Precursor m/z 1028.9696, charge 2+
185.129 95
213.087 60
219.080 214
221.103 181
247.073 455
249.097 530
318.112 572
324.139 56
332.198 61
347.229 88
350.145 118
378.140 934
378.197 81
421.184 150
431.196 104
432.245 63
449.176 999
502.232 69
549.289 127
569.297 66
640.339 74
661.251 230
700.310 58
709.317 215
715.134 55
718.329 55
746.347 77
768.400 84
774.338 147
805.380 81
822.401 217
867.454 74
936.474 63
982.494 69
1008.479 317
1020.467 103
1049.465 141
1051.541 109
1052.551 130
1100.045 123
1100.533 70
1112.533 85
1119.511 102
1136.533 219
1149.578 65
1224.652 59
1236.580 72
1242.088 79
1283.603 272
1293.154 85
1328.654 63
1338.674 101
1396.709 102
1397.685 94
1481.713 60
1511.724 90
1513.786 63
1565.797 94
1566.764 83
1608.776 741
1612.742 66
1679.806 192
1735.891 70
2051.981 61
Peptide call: [-17.0265]-QHEAPDLFQWLC[+57.0215]SDSLK (secure)
Modified residues: cyclisation to pyroglutamate on the N-terminus and carbamidomethylation on C12 | Molecular formula: C92H133N23O29S | Theoretical neutral mass: 2055.9360 Da | Precursor mass error: -5.5 ppm | Share of listed intensity explained: 62% | Backbone bonds with an ion: 12 of 16 | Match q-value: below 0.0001 | Source protein: protein disulfide-isomerase (Creld1, G3GX32) | Protein positions: 124-140
Ions assigned:
- internal PD, 213.09
- a2, 221.10
- b2, 249.10
- y3, 347.23
- a3, 350.15
- b3, 378.14
- a4, 421.18
- b4, 449.18
- y5, 549.29
- b6, 661.25
- y6, 709.32
- a7, 746.35
- b7, 774.34
- y7-NH3, 805.38
- y7, 822.40
- y8, 1008.48
- prec-NH3(2+), 1020.47
- b9, 1049.47
- y9-NH3, 1119.51
- y9, 1136.53
- y10, 1283.60
- y11, 1396.71
- y12, 1511.72
- y13, 1608.78
- y14, 1679.81

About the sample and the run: Species of origin: Cricetulus griseus. Recorded for this sample: strain: CHO-K1 (monoclonal antibody producing); material: cells; medium: SFM-II; treatment: temperature shift to 31 °C. Digest: trypsin. Spectra from Orbitrap Eclipse, fragmentation method HCD.